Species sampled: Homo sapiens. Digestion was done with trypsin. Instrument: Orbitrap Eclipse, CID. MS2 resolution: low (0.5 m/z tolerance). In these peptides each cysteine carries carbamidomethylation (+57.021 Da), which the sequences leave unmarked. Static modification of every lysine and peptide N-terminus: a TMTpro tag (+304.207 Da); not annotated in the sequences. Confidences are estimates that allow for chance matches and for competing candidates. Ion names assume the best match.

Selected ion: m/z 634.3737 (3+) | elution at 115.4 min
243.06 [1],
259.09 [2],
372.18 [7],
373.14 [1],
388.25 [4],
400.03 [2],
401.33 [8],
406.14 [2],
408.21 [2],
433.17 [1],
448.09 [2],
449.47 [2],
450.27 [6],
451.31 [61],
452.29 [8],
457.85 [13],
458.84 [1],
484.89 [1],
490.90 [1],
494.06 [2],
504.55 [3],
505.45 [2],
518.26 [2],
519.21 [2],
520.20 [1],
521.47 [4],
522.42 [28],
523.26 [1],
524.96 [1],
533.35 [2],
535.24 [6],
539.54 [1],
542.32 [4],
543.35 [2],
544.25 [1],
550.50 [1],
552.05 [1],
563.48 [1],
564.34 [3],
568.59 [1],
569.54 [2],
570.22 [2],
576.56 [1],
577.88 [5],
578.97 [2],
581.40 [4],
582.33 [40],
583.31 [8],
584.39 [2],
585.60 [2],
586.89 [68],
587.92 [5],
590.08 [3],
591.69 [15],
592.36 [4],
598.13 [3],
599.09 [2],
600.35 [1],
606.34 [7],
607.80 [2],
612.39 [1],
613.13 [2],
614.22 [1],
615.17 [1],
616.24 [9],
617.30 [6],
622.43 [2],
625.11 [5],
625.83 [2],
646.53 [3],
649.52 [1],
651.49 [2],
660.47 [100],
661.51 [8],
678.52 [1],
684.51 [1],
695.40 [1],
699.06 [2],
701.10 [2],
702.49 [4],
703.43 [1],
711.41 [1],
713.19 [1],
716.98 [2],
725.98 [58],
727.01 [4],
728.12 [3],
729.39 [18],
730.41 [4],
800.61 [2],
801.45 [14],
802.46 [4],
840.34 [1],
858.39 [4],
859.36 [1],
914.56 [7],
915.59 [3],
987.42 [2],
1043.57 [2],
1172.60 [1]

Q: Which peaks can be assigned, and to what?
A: b9++ at 660.47 | b8++ at 586.89 | y1 at 451.31 | b10++ at 725.98 | y2 at 582.33 | b7++ at 522.42 | y3 at 729.39 | y7-H2O++ or y7-NH3++ at 591.69 | b5 at 801.45 | b6++ at 457.85 | y2 13C at 583.31 | b5++ at 401.33 | y1 13C at 452.29 | b6 at 914.56 | b8-H2O++ at 577.88 | y3 13C at 730.41 | b5 13C at 802.46 | y4 at 858.39 | b4 at 702.49 | y2-H2O at 564.34 | b6 13C at 915.59 | y5 at 987.42 | b4 13C at 703.43 | y4 13C at 859.36

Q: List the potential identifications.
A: NVIAVLEEFMK 0.99

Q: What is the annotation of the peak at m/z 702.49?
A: The m/z 702.49 peak is b4, meaning the first 4 residues (NVIA), charge 1+.

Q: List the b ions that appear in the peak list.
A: b4, b5, b6, b7, b8, b9 and b10.